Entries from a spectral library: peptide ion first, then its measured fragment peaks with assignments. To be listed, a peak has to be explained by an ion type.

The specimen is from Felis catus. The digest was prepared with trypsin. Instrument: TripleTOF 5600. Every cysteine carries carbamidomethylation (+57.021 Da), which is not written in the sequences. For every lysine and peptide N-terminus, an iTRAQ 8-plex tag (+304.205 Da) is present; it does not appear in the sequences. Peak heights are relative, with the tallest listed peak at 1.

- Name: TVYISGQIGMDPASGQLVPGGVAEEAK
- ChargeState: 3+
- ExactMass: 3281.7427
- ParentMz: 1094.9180
#mass|Relative|Annotation
273.118|0.145|int(SGQ)
305.211|0.137|tag ion
406.258|0.140|b1+
451.315|0.228|y1+
487.311|0.080|b2-H2O+
505.322|0.234|b2+
522.360|0.104|y2+
640.388|0.077|a3+
668.381|0.305|b3+
781.472|0.295|b4+
851.469|0.102|y5+
868.515|0.129|b5+
1025.585|0.080|a7+
1053.575|0.186|b7+
1161.628|1.000|y9+
1166.665|0.172|b8+
1223.678|0.081|b9+
1354.718|0.104|b10+
1469.749|0.436|b11+
//
Confidence: confident

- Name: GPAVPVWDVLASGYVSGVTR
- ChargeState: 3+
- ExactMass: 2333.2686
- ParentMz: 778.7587
#mass|Relative|Annotation
136.075|0.112|immonium Y
158.091|0.030|y1-NH3+
159.091|0.212|immonium W
169.133|0.126|int(VP-CO)
175.118|0.124|y1+
197.129|0.096|int(VP)
244.128|0.026|int(VSG)
259.141|0.067|y2-NH3+
276.166|0.033|y2+
302.112|0.120|int(WD)
308.120|0.029|int(SGY)
362.230|0.151|b1+
383.202|0.054|int(PVW)
432.253|0.050|y4+
498.234|0.520|int(PVWD)
502.332|0.060|a3+
519.283|0.069|y5+
530.320|0.330|b3+
618.357|0.063|y6+
629.388|1.000|b4+
726.437|0.027|b5+
781.414|0.065|y7+
825.511|0.283|b6+
838.443|0.152|y8+
925.473|0.261|y9+
978.502|0.033|y10-H2O+
996.501|0.146|y10+
1011.581|0.026|b7+
1109.604|0.123|y11+
1126.609|0.236|b8+
1225.667|0.033|b9+
//
Confidence: confident

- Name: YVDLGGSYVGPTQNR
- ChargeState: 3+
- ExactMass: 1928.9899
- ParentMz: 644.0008
#mass|Relative|Annotation
127.088|0.053|int(GP-CO)
136.076|0.591|immonium Y
155.082|0.047|int(GP)
158.093|0.038|y1-NH3+
171.113|0.033|int(LG)
175.118|0.119|y1+
215.102|0.037|int(VD)
230.115|0.030|int(TQ)
256.129|0.034|int(GPT)
272.134|0.049|y2-NH3+
289.163|0.041|y2+
305.211|0.068|tag ion
400.193|0.043|y3-NH3+
417.221|0.076|y3+
440.276|0.129|a1+
468.272|0.498|b1+
518.263|0.166|y4+
539.351|0.041|a2+
567.342|0.165|b2+
598.287|0.026|y5-NH3+
615.323|0.306|y5+
616.302|0.043|y12-NH3++
655.312|0.145|y6-NH3+
672.340|1.000|y6+
682.367|0.857|b3+
771.413|0.331|y7+
795.448|0.179|b4+
852.483|0.059|b5+
909.500|0.120|b6+
934.461|0.039|y8+
968.531|0.042|a7+
978.515|0.334|b7-H2O+
996.520|0.186|b7+
1141.575|0.030|b8-H2O+
1159.596|0.029|b8+
//
Confidence: confident

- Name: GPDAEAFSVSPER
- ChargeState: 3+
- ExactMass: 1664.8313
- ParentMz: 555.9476
#mass|Relative|Annotation
102.056|0.132|immonium E
159.113|0.154|int(SV-CO)
175.119|0.489|y1+
187.106|0.091|int(SV)
199.107|0.085|int(PE-CO)
201.089|0.099|int(AE)
207.114|0.090|int(FS-CO)
213.086|0.099|int(PD)
217.096|0.066|int(FS-H2O)
227.103|0.159|int(PE)
235.107|0.075|int(FS)
287.132|0.066|y2-NH3+
305.211|0.116|tag ion
362.230|0.631|b1+
384.187|0.329|y3-NH3+
401.217|0.255|y3+
471.223|0.135|y4-NH3+
488.245|0.631|y4+
574.310|1.000|b3+
587.313|0.296|y5+
645.344|0.372|b4+
656.336|0.055|y6-H2O+
674.351|0.667|y6+
746.400|0.088|a5+
774.385|0.564|b5+
821.426|0.245|y7+
845.439|0.312|b6+
892.467|0.109|y8+
//
Confidence: confident

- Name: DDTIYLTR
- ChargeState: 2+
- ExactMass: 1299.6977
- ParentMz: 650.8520
#mass|Relative|Annotation
136.075|0.164|immonium Y
158.093|0.060|y1-NH3+
175.120|0.240|y1+
259.141|0.068|y2-NH3+
420.242|0.097|b1+
535.263|0.080|b2+
535.285|0.064|y4-NH3+
552.304|0.077|y4+
749.405|0.107|b4+
766.439|0.105|y6+
881.486|0.110|y7+
912.463|0.081|b5+
1025.543|0.057|b6+
1300.706|1.000|precursor+
//
Confidence: confident